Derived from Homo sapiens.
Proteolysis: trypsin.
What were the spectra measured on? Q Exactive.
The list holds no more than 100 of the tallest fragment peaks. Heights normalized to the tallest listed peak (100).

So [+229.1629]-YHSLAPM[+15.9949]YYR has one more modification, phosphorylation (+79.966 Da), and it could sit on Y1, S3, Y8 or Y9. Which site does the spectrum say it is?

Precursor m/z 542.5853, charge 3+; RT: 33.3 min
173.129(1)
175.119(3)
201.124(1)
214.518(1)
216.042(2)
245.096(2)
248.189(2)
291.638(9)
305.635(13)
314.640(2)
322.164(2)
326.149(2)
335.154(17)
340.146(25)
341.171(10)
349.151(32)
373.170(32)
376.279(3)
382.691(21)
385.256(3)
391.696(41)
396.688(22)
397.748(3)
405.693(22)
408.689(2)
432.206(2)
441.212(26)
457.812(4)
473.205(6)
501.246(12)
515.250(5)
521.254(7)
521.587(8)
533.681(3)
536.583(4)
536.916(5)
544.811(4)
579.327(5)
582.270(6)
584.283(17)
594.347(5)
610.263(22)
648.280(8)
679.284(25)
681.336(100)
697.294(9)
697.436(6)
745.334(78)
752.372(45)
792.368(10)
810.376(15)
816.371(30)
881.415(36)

A fit to b2^2 at 305.635, b1 at 473.205 and b2 at 610.263 is obtained with Y1 and not with S3. Looking at b3^2 at 349.151, y5 at 745.334 and b5 at 881.415, the match is with Y1, not with Y8. The modification must be on Y1, not on Y9, to fit b3^2 at 349.151, y5 at 745.334 and b5 at 881.415. Y1 is the modified position, so the peptide reads [+229.1629]-Y[+79.9663]HSLAPM[+15.9949]YYR.

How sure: almost certain, 99%
Interpreted peaks: y5-CH4SO (681.336), y5 (745.334), y6-CH4SO (752.372), b5 (881.415), b3^2 (349.151), y5^2 (373.170), y6 (816.371), b5^2 (441.212), b3-H2O^2 (340.146), b3-H2O (679.284), b2 (610.263), b4^2 (405.693), b4-H2O^2 (396.688), y4-CH4SO (584.283), b4 (810.376), b2^2 (305.635), y3 (501.246), y5-CH4SO^2 (341.171), b4-H2O (792.368), b3 (697.294), y4 (648.280), prec-CH4SO^3 13C (521.587), prec-CH4SO^3 (521.254), a2 (582.270), b1 (473.205), prec-NH3^3 (536.916), prec-H2O^3 (536.583), y1 (175.119), y6^2 (408.689), immonium Y(ph) (216.042), b5-H2O^2 (432.206), internal PM[+15.9949] (245.096), internal SL (201.124), internal SL-CO (173.129)